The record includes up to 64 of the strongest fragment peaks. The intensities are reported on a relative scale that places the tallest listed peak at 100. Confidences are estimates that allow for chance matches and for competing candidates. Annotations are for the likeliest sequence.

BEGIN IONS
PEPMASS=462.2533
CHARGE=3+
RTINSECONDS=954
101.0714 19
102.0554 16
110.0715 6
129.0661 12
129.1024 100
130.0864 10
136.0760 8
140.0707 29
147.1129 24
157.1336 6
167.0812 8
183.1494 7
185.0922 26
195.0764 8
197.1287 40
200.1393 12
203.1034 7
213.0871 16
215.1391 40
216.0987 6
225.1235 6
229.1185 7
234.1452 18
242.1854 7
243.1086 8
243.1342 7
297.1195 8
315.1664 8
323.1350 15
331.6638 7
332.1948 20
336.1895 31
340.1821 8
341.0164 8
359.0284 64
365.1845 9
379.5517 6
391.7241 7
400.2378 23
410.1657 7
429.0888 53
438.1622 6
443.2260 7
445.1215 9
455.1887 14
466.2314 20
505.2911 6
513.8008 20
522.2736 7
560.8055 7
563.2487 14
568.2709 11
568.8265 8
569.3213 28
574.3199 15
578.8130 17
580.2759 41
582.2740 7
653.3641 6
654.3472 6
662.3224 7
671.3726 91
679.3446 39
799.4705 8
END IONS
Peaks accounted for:
y(1)+ +K 147.1129
y(3)+ +GQ 332.1948
y(5)+ +LE 574.3199
y(6)+ +P 671.3726
y(6)++ 336.1895
y(7)+ +K 799.4705
y(7)++ 400.2378
y(9)++ +NL 513.8008
y(1)-H2O+ 129.1024
y(1)-NH3+ 130.0864
y(3)-NH3+ 315.1664
y(4)-H2O+ 443.2260
y(6)-H2O+ 653.3641
y(6)-NH3+ 654.3472
y(7)-NH3++ 391.7241
y(9)-NH3++ 505.2911
y(10)-H2O++ 568.8265
y(10)-NH3++ 569.3213
b(2)-H2O+ 213.0871
b(4)-H2O+ 455.1887
b(5)-H2O+ 568.2709
a(1)+ 102.0554
a(2)+ 203.1034
Imm-Q 101.0714
Rank 1: ETQNLKPLEGQK (almost certain)
Formula: C59H101N17O21 | Calculated monoisotopic mass: 1383.7358 Da | Matched intensity: 45% | Bonds covered: 6 of 11 | Source protein: Hyaluronan/mRNA-binding protein domain-containing protein (NEZAVI_LOCUS3838, A0A9P0E978) | Species: Nezara viridula | Order not shown by the fragments: E1-Q3, N4-L5, L8-E9, G10-Q11

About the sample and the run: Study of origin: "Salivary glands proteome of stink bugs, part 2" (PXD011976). Sample origin: Nezara viridula. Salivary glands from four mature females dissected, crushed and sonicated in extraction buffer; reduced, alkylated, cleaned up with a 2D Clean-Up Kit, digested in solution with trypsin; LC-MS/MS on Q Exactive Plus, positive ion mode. Sample details: material: salivary glands; sex and stage: mature female; extract: soluble protein extract, trypsin digest. Protein digestion was performed with trypsin. The peptides were measured on Q Exactive Plus.